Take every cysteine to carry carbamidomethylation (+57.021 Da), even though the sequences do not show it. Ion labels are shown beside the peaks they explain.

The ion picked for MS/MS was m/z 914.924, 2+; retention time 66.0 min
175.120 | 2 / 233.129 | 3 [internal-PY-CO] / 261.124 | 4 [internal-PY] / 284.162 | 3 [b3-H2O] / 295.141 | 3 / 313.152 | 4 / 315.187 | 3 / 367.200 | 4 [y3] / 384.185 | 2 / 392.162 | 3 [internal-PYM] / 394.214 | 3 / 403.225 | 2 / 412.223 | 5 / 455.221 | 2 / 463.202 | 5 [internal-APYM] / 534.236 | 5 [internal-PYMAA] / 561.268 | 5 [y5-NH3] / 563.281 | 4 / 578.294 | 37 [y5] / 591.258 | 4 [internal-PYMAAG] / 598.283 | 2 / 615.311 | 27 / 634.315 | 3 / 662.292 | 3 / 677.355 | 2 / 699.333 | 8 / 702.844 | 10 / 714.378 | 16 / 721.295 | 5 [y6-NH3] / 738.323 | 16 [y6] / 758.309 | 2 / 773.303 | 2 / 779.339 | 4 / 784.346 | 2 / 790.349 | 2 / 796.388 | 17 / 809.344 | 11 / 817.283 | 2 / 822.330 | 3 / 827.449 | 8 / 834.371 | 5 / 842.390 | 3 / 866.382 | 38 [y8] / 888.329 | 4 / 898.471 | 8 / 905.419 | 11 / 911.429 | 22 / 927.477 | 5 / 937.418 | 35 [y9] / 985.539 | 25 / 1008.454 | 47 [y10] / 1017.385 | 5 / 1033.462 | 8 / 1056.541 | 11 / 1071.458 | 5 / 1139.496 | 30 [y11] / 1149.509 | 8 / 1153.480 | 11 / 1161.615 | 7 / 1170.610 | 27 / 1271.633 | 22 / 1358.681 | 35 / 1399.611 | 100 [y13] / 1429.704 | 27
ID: TTVGAPYMAAGACPNYGK
Chance of being right: 90%
PTMs: only the fixed ones
Formula: C79H121N21O25S2
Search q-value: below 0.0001
From protein: EGF family domain-containing protein (BN1205_013540, A0A125YRE7)
Protein positions: 135-152
Organism: Toxoplasma gondii
Observed mass: 1827.833 Da
Residues whose order the peaks leave open: T1-A5, P6-Y7, G11-A12, P14-N15, Y16-K18

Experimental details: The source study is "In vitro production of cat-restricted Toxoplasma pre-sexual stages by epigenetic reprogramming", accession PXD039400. Organisms in this study: Homo sapiens and Toxoplasma gondii RH. Recorded for this sample: strain: RH AP2XII-1 mAID / AP2XI-2 mAID; material: infected human foreskin fibroblast cells; genotype: AP2XII-1 and AP2XI-2 conditional double knockdown (auxin-inducible degron); treatment: indole-3-acetic acid (AP2 depletion); time: 48 h; medium: DMEM with 10% fetal bovine serum. Digested with trypsin. Instrument: Q Exactive HF.